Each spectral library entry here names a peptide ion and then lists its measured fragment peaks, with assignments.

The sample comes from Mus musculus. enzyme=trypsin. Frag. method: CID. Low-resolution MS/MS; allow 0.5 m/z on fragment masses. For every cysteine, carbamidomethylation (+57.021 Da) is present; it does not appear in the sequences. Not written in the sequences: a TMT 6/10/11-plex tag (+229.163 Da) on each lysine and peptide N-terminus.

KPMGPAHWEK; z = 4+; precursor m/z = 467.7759
159.0 = 7 [Imm-W]
169.9 = 3
230.2 = 7
280.2 = 10
294.3 = 15 [b_1^2+]
316.2 = 3
328.8 = 5
337.7 = 24
338.4 = 3
346.3 = 18
362.3 = 2
376.2 = 22 [y_1]
377.3 = 2 [y_1 isotope]
378.6 = 6
384.0 = 22
393.3 = 32 [b_7^3+]
411.3 = 2
412.3 = 2
414.9 = 7
418.0 = 3
428.1 = 2
435.9 = 4
436.9 = 8 [b_4^2+]
441.9 = 9
446.3 = 15
449.9 = 2
452.1 = 2
455.4 = 24 [b_8^3+]
457.0 = 3
459.0 = 5
461.1 = 2
462.0 = 4
463.2 = 12 [precursor-H2O^4+]
473.2 = 2
487.1 = 5
489.0 = 4
493.8 = 2
498.4 = 24 [b_9^3+ or y_6^2+]
504.1 = 6
505.2 = 37 [y_2]
506.7 = 17
511.7 = 2
520.2 = 3
520.9 = 74 [b_6^2+]
522.1 = 4
547.0 = 4
550.9 = 5
559.2 = 2
560.3 = 3
565.0 = 3
566.1 = 2
567.4 = 5
571.2 = 26
575.4 = 22
581.0 = 3
587.3 = 2 [b_1]
588.5 = 3
589.4 = 100 [b_7^2+]
636.2 = 2
641.3 = 22 [y_9^2+]
642.4 = 2
682.2 = 2
691.2 = 26 [y_3]
692.2 = 8 [y_3 isotope]
P(correct): 0.99

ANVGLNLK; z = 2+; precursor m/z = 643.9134
230.2 = 2
301.1 = 1
376.2 = 4 [y_1]
415.2 = 3 [b_2]
460.5 = 8
486.2 = 2 [a_3]
489.2 = 2
514.1 = 3 [b_3]
566.6 = 3
571.4 = 2
577.4 = 2
586.2 = 1
603.2 = 3 [y_3]
608.4 = 100
610.1 = 5
611.1 = 4
611.8 = 2
612.8 = 1
613.5 = 3
614.5 = 1
616.8 = 2
617.6 = 3
619.8 = 5
621.2 = 1
622.4 = 3
623.2 = 2
626.0 = 6
627.6 = 2
628.6 = 16
629.5 = 4
630.8 = 2
632.0 = 4
633.2 = 1
634.0 = 2
635.2 = 19
636.7 = 2
637.7 = 6
684.2 = 2 [b_5]
685.6 = 1
701.1 = 2
716.0 = 1
749.4 = 1
757.4 = 1
773.3 = 8 [y_5]
798.2 = 3 [b_6]
806.2 = 2
807.9 = 1
872.4 = 2
878.6 = 1
886.2 = 2
887.1 = 2
887.9 = 2
911.3 = 3 [b_7]
986.5 = 4 [y_7]
1009.3 = 1
1010.3 = 2
1057.3 = 2
1129.4 = 5
1130.4 = 2
1131.4 = 2
1132.4 = 3
P(correct): 0.99